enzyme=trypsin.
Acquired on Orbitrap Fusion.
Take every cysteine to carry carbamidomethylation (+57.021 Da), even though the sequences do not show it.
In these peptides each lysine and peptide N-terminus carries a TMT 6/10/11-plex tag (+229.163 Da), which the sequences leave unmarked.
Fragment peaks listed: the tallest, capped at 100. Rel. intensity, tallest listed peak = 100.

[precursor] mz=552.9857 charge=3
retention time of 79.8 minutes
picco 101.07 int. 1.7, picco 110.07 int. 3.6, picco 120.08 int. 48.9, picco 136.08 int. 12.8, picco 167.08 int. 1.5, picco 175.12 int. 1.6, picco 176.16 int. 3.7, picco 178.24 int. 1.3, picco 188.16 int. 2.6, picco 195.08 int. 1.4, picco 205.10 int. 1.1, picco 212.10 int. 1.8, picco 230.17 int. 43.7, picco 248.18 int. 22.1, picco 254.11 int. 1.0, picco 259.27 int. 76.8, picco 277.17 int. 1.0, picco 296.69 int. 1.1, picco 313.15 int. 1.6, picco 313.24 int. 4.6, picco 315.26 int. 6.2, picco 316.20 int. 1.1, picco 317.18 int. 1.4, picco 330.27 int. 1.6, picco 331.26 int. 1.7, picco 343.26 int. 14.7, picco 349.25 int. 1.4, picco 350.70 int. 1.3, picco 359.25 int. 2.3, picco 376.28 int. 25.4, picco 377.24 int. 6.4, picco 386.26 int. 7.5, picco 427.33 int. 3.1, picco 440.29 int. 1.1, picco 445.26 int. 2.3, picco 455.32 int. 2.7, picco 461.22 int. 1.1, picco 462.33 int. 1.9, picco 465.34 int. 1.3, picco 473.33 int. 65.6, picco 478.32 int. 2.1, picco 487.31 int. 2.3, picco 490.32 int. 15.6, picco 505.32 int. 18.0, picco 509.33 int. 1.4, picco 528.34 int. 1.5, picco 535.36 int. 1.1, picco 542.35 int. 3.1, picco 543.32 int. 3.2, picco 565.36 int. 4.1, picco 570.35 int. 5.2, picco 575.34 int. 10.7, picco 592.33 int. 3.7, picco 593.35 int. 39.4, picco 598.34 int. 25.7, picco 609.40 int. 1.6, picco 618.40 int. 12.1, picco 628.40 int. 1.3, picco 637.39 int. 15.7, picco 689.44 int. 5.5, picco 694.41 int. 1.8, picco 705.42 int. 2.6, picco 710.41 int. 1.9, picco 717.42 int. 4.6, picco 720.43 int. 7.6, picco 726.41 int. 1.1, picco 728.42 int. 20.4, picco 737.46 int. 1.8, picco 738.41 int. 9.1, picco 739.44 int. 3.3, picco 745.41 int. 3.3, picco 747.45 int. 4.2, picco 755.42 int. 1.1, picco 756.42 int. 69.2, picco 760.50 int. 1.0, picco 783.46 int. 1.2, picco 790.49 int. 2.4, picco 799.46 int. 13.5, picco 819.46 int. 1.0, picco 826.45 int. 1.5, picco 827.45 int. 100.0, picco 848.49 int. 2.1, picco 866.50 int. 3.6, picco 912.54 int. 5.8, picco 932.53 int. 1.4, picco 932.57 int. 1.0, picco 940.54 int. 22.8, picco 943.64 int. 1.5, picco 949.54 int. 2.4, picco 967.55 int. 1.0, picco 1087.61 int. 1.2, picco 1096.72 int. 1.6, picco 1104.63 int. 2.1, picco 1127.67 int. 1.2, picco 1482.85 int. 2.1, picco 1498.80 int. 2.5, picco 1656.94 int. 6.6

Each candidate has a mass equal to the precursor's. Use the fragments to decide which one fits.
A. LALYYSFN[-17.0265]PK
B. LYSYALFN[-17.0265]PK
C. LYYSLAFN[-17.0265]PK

B, sequence LYSYALFN[-17.0265]PK. A count of matched b and y ions gives 7 for A, 10 for B and 8 for C.

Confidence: 0.90
Marked peaks:
  120.08 imm F
  136.08 imm Y
  167.08 N[-17.0265]P-CO internal
  195.08 N[-17.0265]P internal
  230.17 intact tag
  277.17 y3-NH3++
  315.26 a1
  343.26 b1
  350.70 y4-NH3++
  359.25 y1-NH3
  376.28 y1
  455.32 y2-H2O
  473.33 y2
  478.32 a2
  565.36 a3
  570.35 y3
  575.34 b3-H2O
  593.35 b3
  717.42 y4
  728.42 a4
  738.41 b4-H2O
  756.42 b4
  799.46 a5
  827.45 b5
  912.54 a6
  940.54 b6
  1087.61 b7